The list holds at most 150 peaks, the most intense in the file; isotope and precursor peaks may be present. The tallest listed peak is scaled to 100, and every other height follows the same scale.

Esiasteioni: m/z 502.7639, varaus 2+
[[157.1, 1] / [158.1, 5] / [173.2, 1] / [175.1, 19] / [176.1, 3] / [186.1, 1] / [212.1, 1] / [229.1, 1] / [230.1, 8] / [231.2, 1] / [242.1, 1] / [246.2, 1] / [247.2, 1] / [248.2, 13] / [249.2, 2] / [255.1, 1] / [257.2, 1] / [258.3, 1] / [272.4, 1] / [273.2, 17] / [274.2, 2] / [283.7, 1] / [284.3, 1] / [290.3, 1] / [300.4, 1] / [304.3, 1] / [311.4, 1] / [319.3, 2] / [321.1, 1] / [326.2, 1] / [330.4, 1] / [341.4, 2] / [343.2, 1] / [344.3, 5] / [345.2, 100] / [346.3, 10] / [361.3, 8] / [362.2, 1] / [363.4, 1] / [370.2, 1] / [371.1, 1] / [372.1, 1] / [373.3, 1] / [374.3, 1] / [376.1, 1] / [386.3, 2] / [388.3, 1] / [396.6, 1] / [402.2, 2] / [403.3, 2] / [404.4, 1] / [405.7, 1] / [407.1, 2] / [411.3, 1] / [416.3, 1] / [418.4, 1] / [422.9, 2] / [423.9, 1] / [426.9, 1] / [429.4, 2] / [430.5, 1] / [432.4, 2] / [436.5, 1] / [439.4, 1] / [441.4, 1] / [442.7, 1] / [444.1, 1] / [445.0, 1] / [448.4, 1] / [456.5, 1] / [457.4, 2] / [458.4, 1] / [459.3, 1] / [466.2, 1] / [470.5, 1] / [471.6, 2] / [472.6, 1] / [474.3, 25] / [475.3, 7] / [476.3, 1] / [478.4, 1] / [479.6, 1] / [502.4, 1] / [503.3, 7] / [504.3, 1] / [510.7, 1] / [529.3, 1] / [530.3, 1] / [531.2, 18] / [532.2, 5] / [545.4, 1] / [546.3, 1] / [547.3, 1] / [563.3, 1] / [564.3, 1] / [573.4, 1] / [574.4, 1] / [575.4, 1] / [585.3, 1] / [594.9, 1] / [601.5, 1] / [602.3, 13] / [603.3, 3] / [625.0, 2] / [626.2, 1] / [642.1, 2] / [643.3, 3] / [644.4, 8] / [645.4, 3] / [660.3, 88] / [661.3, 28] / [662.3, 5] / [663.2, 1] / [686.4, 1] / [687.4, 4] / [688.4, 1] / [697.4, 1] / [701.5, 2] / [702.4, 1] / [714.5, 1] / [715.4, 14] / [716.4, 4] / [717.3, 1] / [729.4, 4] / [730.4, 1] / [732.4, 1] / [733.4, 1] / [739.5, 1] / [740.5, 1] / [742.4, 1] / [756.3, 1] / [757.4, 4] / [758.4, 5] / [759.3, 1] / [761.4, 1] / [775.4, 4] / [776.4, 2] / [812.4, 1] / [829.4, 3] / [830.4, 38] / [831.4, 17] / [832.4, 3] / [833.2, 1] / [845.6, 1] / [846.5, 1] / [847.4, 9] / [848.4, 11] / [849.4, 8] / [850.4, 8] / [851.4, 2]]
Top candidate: (+229.16)-N(+0.98)GEAIDR [0.99]
Chemical formula: C38[13C]4H70N11[15N]O16
Monoisotopic mass: 1003.5137 Da
Mass error: -0.5 ppm
Explained intensity: 62%
Bond coverage: 5 of 6
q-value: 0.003
Species: Homo sapiens
Precursor neutral mass: 1003.513 Da
Interpreted peaks:
158.1	y1-NH3
175.1	y1
273.2	y2-NH3
345.2	b1
474.3	y4
475.3	y4 isotope
531.2	b3
532.2	b3 isotope
602.3	b4
643.3	y6-NH3
660.3	y6
661.3	y6 isotope
687.4	a5
715.4	b5
716.4	b5 isotope
830.4	b6
831.4	b6 isotope

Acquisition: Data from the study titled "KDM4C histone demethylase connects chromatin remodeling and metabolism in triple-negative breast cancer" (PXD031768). This sample is of Homo sapiens origin. KDM4C chromatin immunoprecipitation on magnetic beads, on-bead trypsin digestion, C18 cleanup, TMT-10plex labelling, high-pH reversed-phase fractionation, Dionex Ultimate 3000 UHPLC with LTQ Orbitrap Velos. Experimental condition: extract: KDM4C chromatin immunoprecipitation (RIME). The digest was prepared with trypsin. Instrument used: LTQ Orbitrap Velos. Fragmentation used: CID. Fragment m/z values are accurate only to about 0.5.